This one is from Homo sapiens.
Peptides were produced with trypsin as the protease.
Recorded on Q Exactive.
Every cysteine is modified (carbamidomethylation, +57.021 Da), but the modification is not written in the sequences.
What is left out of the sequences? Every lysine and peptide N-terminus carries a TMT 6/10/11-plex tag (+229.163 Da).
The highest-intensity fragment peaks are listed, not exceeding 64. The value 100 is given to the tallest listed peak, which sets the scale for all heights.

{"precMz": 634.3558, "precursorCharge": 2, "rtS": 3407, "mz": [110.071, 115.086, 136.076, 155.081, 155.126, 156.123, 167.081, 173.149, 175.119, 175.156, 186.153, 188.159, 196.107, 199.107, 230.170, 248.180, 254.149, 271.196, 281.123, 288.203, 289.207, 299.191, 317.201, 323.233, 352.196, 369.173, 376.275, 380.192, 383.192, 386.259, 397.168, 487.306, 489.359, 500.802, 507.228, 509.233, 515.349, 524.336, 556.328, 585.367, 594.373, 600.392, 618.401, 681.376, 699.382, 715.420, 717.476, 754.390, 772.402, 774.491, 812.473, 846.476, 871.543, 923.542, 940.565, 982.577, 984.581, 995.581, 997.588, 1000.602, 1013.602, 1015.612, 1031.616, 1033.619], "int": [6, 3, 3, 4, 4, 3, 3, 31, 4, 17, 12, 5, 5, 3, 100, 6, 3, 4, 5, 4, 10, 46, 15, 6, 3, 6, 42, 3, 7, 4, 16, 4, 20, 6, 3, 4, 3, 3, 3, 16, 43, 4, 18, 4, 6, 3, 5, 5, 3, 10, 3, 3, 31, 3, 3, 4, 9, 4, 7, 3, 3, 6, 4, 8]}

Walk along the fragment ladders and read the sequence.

From precursor m/z 634.3558 and charge 2+, the neutral mass comes to 1266.697 Da.

y series | from C-terminus | start H2O + H+ (19.018):
y1 376.275: +357.257 = K(+229.16)
y2 489.359: +113.084 = L/I
y3 618.401: +129.042 = E
y4 717.476: +99.075 = V
y5 774.491: +57.015 = G
y6 871.543: +97.052 = P
Interval from the last y ion to the full peptide (MH+): 396.16 = S(+79.97) with the terminal +229.16

The assignment is S(+79.97)PGVEIK, and calculation gives its mass as 1266.699 Da. These steps cannot tell L from I.

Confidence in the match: firm, 99%
Peak labels: 376.28 (y1), 489.36 (y2), 618.40 (y3), 717.48 (y4), 774.49 (y5), 871.54 (y6), 397.17 (b1), 600.39 (y3-H2O), 681.38 (b5-H3PO4), 369.17 (a1), 585.37 (p-H3PO4²⁺), 254.15 (int(PGV)), 383.19 (int(PGVE)), 230.17 (cleaved tag)